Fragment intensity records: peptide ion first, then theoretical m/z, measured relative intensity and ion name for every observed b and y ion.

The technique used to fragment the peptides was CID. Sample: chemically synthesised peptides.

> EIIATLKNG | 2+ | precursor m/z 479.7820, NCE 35
peak 190.082 29 y2
peak 216.134 3 y4++
peak 243.134 42 b2
peak 302.177 3 y6++
peak 318.177 61 y3
peak 356.218 19 b3
peak 358.719 29 y7++
peak 385.245 3 b7++
peak 415.261 10 y8++
peak 427.255 19 b4
peak 431.261 87 y4
peak 442.266 13 b8++
peak 528.303 16 b5
peak 532.309 94 y5
peak 603.346 100 y6
peak 641.387 23 b6
peak 716.430 77 y7
peak 769.482 23 b7

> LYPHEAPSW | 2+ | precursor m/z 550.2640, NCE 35
peak 205.097 21 y1
peak 256.137 3 b4++
peak 277.155 25 b2
peak 292.129 10 y2
peak 356.177 3 b6++
peak 389.182 44 y3
peak 404.703 3 b7++
peak 412.190 10 y7++
peak 448.219 8 b8++
peak 460.219 11 y4
peak 493.722 4 y8++
peak 511.266 12 b4
peak 589.262 3 y5
peak 640.309 12 b5
peak 711.346 51 b6
peak 726.321 1 y6
peak 808.399 8 b7
peak 823.373 100 y7
peak 895.431 29 b8
peak 986.437 1 y8

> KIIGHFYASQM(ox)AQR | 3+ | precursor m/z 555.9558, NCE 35
peak 175.119 5 y1
peak 242.186 2 b2
peak 261.129 2 y4++
peak 275.179 2 b5++
peak 303.178 6 y2
peak 325.158 3 y5++
peak 348.713 8 b6++
peak 355.270 3 b3
peak 368.674 9 y6++
peak 374.215 15 y3
peak 404.193 4 y7++
peak 412.292 2 b4
peak 430.245 18 b7++
peak 465.763 29 b8++
peak 485.724 4 y8++
peak 509.279 18 b9++
peak 521.250 23 y4
peak 549.351 45 b5
peak 573.309 9 b10++
peak 627.788 6 y10++
peak 646.826 7 b11++
peak 649.309 16 y5
peak 656.299 13 y11++
peak 682.345 8 b12++
peak 696.419 8 b6
peak 712.841 64 y12++
peak 736.341 34 y6
peak 746.374 13 b13++
peak 769.383 100 y13++
peak 807.378 32 y7
peak 859.482 4 b7
peak 930.520 7 b8
peak 970.441 10 y8
peak 1017.552 3 b9
peak 1117.510 3 y9

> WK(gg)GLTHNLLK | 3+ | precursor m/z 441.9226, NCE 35
peak 130.602 11 y2++
peak 147.113 19 y1
peak 187.144 9 y3++
peak 215.116 14 b2++
peak 244.166 4 y4++
peak 260.197 11 y2
peak 300.169 2 b4++
peak 312.695 37 y5++
peak 350.692 2 b5++
peak 363.219 38 y6++
peak 373.281 17 y3
peak 419.761 30 y7++
peak 429.224 19 b2
peak 448.272 54 y8++
peak 476.243 26 b7++
peak 486.246 4 b3
peak 487.324 50 y4
peak 532.785 100 b8++
peak 569.341 62 y9++
peak 589.327 82 b9++
peak 599.330 13 b4
peak 624.383 33 y5
peak 700.378 7 b5
peak 725.430 17 y6
peak 837.437 1 b6
peak 895.536 6 y8
peak 951.480 1 b7
peak 1064.564 2 b8

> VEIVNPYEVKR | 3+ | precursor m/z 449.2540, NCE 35
peak 229.118 18 b2
peak 342.202 2 b3
peak 396.224 2 y6++
peak 502.780 17 y8++
peak 559.322 100 y9++
peak 623.843 8 y10++

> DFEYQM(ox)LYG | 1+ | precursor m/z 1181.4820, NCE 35
peak 499.222 1 y4
peak 627.281 2 y5
peak 790.344 3 y6
peak 830.303 10 b6
peak 919.387 2 y7
peak 943.387 49 b7
peak 1106.450 100 b8

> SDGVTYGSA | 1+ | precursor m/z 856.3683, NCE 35
peak 359.156 2 b4
peak 397.172 18 y4
peak 460.204 18 b5
peak 498.219 53 y5
peak 597.288 1 y6
peak 623.267 79 b6
peak 654.309 20 y7
peak 680.289 47 b7
peak 767.321 100 b8

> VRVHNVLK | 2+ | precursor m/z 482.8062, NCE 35
peak 147.113 5 y1
peak 256.177 2 b2
peak 260.197 12 y2
peak 303.677 19 b5++
peak 353.211 40 b6++
peak 359.265 4 y3
peak 409.753 16 b7++
peak 433.272 8 y7++
peak 473.308 100 y4
peak 492.304 7 b4
peak 606.347 6 b5
peak 610.367 1 y5
peak 705.415 31 b6
peak 709.436 4 y6
peak 818.500 36 b7
peak 865.537 1 y7